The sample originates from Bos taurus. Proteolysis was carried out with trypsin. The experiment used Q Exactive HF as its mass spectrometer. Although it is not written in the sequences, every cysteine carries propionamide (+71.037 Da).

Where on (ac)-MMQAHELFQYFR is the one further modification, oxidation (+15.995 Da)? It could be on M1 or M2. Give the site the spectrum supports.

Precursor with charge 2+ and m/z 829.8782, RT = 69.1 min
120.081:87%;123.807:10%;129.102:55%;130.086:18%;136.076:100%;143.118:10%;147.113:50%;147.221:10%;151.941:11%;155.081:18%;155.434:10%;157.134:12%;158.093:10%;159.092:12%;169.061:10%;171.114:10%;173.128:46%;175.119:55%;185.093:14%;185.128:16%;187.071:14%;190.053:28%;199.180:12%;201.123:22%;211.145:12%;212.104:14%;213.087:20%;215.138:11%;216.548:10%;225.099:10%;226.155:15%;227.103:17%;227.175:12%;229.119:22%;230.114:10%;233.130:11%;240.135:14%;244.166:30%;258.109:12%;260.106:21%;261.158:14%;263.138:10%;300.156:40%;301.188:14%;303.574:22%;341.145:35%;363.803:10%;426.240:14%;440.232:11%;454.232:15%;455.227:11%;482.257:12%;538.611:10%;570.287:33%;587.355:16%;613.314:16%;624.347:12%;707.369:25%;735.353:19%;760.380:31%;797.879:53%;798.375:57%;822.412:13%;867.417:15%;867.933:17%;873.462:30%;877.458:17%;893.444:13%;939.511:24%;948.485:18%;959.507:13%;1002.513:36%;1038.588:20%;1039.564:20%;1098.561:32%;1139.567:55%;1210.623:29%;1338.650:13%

Evidence: b1 at 190.053 and y11++ at 735.353. Fits M1. Does not fit M2. Site = M1; peptide = (ac)-M(ox)MQAHELFQYFR.

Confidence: 0.98
Labelled peaks:
120.081  immonium F
136.076  immonium Y
158.093  y1-NH3
175.119  y1
190.053  b1
570.287  y8++
613.314  y4
735.353  y11++
760.380  y5
797.879  precursor-CH4SO++
798.375  precursor-CH4SO++ isotope
873.462  y6
1002.513  y7
1139.567  y8
1210.623  y9
1338.650  y10